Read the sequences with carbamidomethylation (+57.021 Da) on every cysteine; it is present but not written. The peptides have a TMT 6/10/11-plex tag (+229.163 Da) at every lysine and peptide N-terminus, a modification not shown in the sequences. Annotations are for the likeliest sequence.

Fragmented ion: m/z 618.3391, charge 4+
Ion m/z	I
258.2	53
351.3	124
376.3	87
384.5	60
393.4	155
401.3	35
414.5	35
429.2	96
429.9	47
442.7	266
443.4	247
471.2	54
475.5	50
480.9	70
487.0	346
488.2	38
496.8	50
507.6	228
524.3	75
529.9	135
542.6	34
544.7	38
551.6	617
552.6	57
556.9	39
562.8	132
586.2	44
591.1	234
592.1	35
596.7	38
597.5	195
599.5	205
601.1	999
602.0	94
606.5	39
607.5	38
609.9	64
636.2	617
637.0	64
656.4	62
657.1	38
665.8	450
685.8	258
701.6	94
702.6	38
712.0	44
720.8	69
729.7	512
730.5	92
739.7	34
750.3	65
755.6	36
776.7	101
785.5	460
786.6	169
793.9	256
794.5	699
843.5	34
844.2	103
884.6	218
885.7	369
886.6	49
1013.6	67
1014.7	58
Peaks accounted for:
351.3 → y4^2
376.3 → y1
393.4 → b5^2
414.5 → b2
443.4 → a3
475.5 → y2
487.0 → y10^3 or y6^2
507.6 → b7^2
529.9 → y11^3
551.6 → y7^2
599.5 → b4
601.1 → y8^2
636.2 → b9^2
665.8 → y9^2
685.8 → b10^2
701.6 → y4
702.6 → y4 isotope
729.7 → y10^2
785.5 → b5
786.6 → b5 isotope
793.9 → y11^2
843.5 → y12^2
884.6 → b6
885.7 → b13^2
1013.6 → b7
Sequence: LAGQWVEQEVEDRPEVK (confident, 99%)
Modified residues: only the fixed ones
Theoretical neutral mass: 2469.3269 Da
Precursor error: +0.1 ppm
Intensity explained: 66%
Backbone bonds with an ion: 11 of 16
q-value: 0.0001
Protein match: Box C/D snoRNA protein 1 (ZNHIT6, Q9NWK9)
Residues: 92-108

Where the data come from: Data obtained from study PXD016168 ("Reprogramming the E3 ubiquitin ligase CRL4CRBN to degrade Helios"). The specimen is from Homo sapiens. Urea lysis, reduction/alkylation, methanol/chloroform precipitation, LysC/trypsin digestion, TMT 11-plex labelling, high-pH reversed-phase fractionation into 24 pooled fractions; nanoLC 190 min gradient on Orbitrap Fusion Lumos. Sample details: run type: fraction series; strain: Jurkat; material: cells; health: T-cell acute lymphoblastic leukemia cell line; time: 4 hours; tmt channels: vehicle (DMSO) x3, ALV1 1 µM, ALV2 1 µM; fraction: 17. The peptides come from proteins digested with trypsin. Which instrument and fragmentation? Orbitrap Fusion Lumos and CID. Fragment masses are of low resolution, good to about 0.5 m/z.